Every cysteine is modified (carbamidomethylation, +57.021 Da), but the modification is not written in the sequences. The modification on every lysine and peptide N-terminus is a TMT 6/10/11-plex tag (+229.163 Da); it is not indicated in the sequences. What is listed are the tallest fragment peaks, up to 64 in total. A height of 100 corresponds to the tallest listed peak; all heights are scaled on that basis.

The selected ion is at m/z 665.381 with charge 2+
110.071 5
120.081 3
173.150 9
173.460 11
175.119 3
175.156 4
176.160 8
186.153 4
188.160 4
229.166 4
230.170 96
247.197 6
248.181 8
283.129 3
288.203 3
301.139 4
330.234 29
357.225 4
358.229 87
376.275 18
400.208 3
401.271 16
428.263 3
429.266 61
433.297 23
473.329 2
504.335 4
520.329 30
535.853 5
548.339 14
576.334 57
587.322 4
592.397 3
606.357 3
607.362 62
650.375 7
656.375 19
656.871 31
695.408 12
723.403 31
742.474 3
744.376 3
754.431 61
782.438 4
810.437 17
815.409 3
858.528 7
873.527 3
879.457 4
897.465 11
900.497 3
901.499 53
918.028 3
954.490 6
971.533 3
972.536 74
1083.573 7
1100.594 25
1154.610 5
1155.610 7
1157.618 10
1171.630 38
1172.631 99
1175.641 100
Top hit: QAFFSSGK
Reliability: 99%
Mods: only the fixed ones
Molecular formula: C56[13C]8H98N12[15N]2O16
From protein: Carnitine O-palmitoyltransferase 1, muscle isoform (CPT1B, Q92523)
Protein positions: 397-404
Species: Homo sapiens
Neutral mass: 1328.747 Da
Order not shown by the fragments: none
Matched peaks: 120.081 (immonium F) | 230.170 (tag ion) | 330.234 (a1) | 358.229 (b1) | 376.275 (y1) | 401.271 (a2) | 429.266 (b2) | 433.297 (y2) | 520.329 (y3) | 548.339 (a3) | 576.334 (b3) | 607.362 (y4) | 656.375 (parent-H2O++) | 656.871 (parent-NH3++) | 695.408 (a4) | 723.403 (b4) | 754.431 (y5) | 782.438 (a5) | 810.437 (b5) | 879.457 (b6-H2O) | 897.465 (b6) | 901.499 (y6) | 954.490 (b7) | 972.536 (y7)

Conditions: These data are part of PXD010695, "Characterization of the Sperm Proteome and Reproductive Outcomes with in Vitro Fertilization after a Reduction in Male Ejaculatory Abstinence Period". Sample organism: Homo sapiens. Sample conditions: material: sperm from semen; clinical group: normal. Proteolytic enzyme: trypsin. Acquisition details: instrument Orbitrap Fusion, fragmentation HCD.